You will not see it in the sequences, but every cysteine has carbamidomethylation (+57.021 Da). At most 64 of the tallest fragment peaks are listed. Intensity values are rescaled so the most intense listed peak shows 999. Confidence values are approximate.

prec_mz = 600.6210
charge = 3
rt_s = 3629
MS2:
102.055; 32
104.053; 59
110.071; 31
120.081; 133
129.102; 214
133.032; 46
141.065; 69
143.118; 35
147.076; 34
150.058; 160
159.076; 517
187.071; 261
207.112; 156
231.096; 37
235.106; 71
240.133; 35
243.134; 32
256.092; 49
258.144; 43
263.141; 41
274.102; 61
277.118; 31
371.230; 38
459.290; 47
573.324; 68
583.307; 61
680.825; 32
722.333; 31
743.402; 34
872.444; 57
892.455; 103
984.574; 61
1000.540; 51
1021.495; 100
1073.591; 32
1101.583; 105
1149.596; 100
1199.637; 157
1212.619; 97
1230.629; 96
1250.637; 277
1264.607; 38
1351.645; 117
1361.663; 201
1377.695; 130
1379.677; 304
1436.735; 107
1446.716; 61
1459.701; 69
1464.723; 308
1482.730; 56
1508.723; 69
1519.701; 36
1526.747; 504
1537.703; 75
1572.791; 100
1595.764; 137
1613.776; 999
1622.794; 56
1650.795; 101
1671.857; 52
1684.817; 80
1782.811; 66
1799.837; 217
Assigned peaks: 150.06 = y1 | 263.14 = y2 | 892.46 = y7 | 1021.50 = y8 | 1149.60 = y9 | 1250.64 = y10 | 1379.68 = y11 | 1526.75 = y12 | 1613.78 = y13 | 1684.82 = y14 | 187.07 = b2 | 274.10 = b3 | 1537.70 = b13 | 1650.80 = b14 | 1361.66 = y11-H2O | 1508.72 = y12-H2O | 1595.76 = y13-H2O | 256.09 = b3-H2O | 1519.70 = b13-H2O | 159.08 = a2 | 1622.79 = a14 | 1799.84 = prec | 207.11 = SF-CO internal | 231.10 = ET internal | 235.11 = SF internal | 240.13 = KE-H2O internal | 243.13 = EL internal | 258.14 = KE internal | 277.12 = FE internal | 102.06 = imm E | 104.05 = imm M | 120.08 = imm F
Suggested sequence: DASFETKESRKEELM
Estimated probability: 99%
Mods: none
Molecular formula: C75H122N20O29S
Mass error: +0.2 ppm
Explained intensity: 67%
Bond coverage: 10 of 14
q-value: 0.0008
Measured neutral mass: 1798.841 Da
Order not fixed by the main ion series: S9-E13

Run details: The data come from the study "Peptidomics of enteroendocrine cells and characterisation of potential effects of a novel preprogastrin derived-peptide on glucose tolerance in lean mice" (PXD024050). The biological source of the sample is Mus musculus. No enzymatic digestion preceded the measurement of these peptides. The spectra were recorded on Q Exactive.